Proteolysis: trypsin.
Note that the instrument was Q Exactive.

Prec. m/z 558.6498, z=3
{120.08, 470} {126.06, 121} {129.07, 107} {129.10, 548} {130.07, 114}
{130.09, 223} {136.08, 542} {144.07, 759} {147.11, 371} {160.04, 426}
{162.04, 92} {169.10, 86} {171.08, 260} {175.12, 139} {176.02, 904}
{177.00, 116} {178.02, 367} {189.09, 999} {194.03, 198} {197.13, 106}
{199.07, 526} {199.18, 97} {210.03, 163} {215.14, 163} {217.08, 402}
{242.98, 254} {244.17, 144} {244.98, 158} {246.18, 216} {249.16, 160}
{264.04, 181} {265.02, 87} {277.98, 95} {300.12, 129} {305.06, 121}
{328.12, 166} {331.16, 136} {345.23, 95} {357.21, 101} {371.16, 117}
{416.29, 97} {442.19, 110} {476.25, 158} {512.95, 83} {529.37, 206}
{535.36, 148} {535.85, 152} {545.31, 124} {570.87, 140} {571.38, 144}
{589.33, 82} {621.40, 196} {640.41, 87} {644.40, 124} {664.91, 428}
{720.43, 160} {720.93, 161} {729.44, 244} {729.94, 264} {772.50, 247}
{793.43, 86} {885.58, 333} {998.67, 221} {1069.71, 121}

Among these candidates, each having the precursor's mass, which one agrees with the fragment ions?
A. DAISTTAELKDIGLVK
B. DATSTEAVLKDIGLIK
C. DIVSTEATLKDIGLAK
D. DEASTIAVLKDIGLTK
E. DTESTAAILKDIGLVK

The answer is E, DTESTAAILKDIGLVK. The matched b and y ions number 7 for A, 4 for B, 1 for C, 1 for D and 15 for E.

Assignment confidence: firm
Fragment ions:
y1: 147.11
y2: 246.18
y4: 416.29
y5: 529.37
y6: 644.40
y7: 772.50
y8: 885.58
y9: 998.67
y10: 1069.71
y10^2: 535.36
y11^2: 570.87
y12^2: 621.40
y13^2: 664.91
y14^2: 729.44
b2: 217.08
y1-18: 129.10
y1-17: 130.09
y14-18^2: 720.43
y14-17^2: 720.93
b2-18: 199.07
b3-18: 328.12
a2: 189.09
internal STAA: 331.16
y10^2 iso1: 535.85
y11^2 iso1: 571.38
y14^2 iso1: 729.94